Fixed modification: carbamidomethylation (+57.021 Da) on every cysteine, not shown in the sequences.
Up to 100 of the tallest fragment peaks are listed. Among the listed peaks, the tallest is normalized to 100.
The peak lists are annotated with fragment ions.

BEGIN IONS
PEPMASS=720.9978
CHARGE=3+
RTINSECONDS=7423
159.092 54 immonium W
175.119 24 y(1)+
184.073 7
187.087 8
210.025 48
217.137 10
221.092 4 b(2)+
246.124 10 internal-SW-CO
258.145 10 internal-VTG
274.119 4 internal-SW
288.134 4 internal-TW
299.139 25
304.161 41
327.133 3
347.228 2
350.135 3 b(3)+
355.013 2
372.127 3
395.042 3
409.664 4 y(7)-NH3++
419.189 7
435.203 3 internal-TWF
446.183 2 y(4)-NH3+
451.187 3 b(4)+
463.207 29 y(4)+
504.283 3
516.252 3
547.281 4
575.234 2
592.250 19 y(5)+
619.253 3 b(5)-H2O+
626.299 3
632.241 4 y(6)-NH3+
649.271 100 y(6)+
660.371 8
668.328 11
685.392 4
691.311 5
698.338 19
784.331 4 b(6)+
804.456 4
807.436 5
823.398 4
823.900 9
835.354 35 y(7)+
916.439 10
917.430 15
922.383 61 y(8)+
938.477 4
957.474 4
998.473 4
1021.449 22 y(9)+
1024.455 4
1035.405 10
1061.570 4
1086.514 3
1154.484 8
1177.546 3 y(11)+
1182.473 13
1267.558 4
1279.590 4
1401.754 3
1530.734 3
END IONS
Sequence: YGETWFVTGVVSWGEGCAR (confidence 99%)
PTMs: only the fixed ones
Share of listed intensity explained: 55%
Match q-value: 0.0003
Protein: coagulation factor Xa (f10, A0A1S3MXE9)
Position in protein: 429-447
Observed mass: 2159.972 Da

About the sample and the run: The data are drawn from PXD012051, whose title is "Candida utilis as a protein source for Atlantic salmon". Sample species: Salmo salar. Experimental condition: material: blood plasma. Digest: trypsin. The instrument in this experiment was Q Exactive.